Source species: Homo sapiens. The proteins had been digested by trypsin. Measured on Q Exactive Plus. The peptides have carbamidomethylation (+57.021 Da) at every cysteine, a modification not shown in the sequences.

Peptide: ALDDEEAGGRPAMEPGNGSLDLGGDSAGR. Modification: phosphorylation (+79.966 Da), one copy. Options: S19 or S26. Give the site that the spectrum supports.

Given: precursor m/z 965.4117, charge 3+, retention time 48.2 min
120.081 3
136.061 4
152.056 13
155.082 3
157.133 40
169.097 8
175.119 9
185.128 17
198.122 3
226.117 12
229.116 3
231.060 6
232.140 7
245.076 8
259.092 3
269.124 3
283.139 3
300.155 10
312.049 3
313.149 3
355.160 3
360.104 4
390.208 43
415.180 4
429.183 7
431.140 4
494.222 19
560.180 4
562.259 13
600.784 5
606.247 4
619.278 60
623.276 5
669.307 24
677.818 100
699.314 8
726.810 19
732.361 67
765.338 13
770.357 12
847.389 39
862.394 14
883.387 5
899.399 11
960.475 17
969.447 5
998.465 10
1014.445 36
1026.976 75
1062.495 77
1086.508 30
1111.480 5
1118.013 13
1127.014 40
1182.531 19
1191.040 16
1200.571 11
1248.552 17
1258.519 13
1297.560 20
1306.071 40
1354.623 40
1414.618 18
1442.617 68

S19 bears the modification, and the peptide is ALDDEEAGGRPAMEPGNGS(ph)LDLGGDSAGR. On the basis of y4+ at 390.208, y7+ at 619.278 and y8+ at 732.361, the site that fits is S19, not S26.

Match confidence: 99%
Fragment assignments:
| m/z | ion |
|---|---|
| 175.119 | y1+ |
| 232.140 | y2+ |
| 390.208 | y4+ |
| 562.259 | y6+ |
| 619.278 | y7+ |
| 732.361 | y8+ |
| 847.389 | y9+ |
| 960.475 | y10+ |
| 726.810 | y15++ |
| 185.128 | b2+ |
| 300.155 | b3+ |
| 415.180 | b4+ |
| 1014.445 | b10+ |
| 1182.531 | b12+ |
| 1442.617 | b14+ |
| 1086.508 | y12-H3PO4+ |
| 600.784 | y13-H3PO4++ |
| 1354.623 | y15-H3PO4+ |
| 677.818 | y15-H3PO4++ |
| 998.465 | y21-H3PO4++ |
| 1026.976 | y22-H3PO4++ |
| 1062.495 | y23-H3PO4++ |
| 1127.014 | y24-H3PO4++ |
| 157.133 | a2+ |
| 1414.618 | a14+ |
| 155.082 | internal PG |
| 169.097 | internal PA |
| 229.116 | internal LD |
| 231.060 | internal DD |
| 245.076 | internal DE |
| 259.092 | internal EE |
| 269.124 | internal PGN |
| 360.104 | internal DDE |